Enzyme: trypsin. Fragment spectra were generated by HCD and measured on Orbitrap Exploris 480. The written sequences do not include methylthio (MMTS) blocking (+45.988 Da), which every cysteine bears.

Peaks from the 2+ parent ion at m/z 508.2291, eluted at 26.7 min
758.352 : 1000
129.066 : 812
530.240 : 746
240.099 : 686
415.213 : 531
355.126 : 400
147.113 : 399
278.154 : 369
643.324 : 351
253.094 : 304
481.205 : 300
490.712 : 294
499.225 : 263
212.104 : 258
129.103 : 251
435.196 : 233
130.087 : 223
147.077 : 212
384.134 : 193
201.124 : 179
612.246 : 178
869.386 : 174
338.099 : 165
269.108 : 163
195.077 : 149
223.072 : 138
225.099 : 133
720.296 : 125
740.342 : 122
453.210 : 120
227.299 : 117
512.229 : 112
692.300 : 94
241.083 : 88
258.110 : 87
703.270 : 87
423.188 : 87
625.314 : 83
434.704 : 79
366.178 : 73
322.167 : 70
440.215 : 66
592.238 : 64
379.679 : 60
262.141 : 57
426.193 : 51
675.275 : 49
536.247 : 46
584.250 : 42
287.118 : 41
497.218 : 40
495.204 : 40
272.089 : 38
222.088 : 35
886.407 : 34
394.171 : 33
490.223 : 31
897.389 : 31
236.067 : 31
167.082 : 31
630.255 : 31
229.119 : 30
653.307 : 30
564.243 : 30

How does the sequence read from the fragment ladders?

Neutral precursor mass: 1014.444 Da, from m/z 508.2291 at charge 2+.

Reading from the C-terminal end, the y series starts at water plus a proton (19.018):
y1 147.113: +128.095 = K
y2 278.154: +131.041 = M
y3 415.213: +137.059 = H
y4 530.240: +115.027 = D
y5 643.324: +113.084 = L/I
y6 758.352: +115.028 = D
y7 886.407: +128.055 = Q
Subtract the last y ion from the whole peptide (MH+): 129.04 = E

So the match is EQDIDHMK, and its mass works out to 1014.444 Da. Note that the steps do not separate L from I.

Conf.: near certain
Annotated peaks: {"y1": 147.113, "y2": 278.154, "y3": 415.213, "y4": 530.240, "y5": 643.324, "y5^2": 322.167, "y6": 758.352, "y6^2": 379.679, "y7": 886.407, "b2": 258.110, "y1-H2O": 129.103, "y1-NH3": 130.087, "y4-H2O": 512.229, "y5-H2O": 625.314, "y6-H2O": 740.342, "y7-NH3": 869.386, "y7-H2O^2": 434.704, "y7-NH3^2": 435.196, "b2-H2O": 240.099, "b2-NH3": 241.083, "b3-H2O": 355.126, "b6-H2O": 720.296, "prec-H2O^2": 499.225, "int DI-CO": 201.124, "int DH-CO": 225.099, "int DI": 229.119, "int DH": 253.094, "int HM": 269.108, "int IDH": 366.178, "int DHM": 384.134, "int DIDH": 481.205, "int IDHM": 497.218}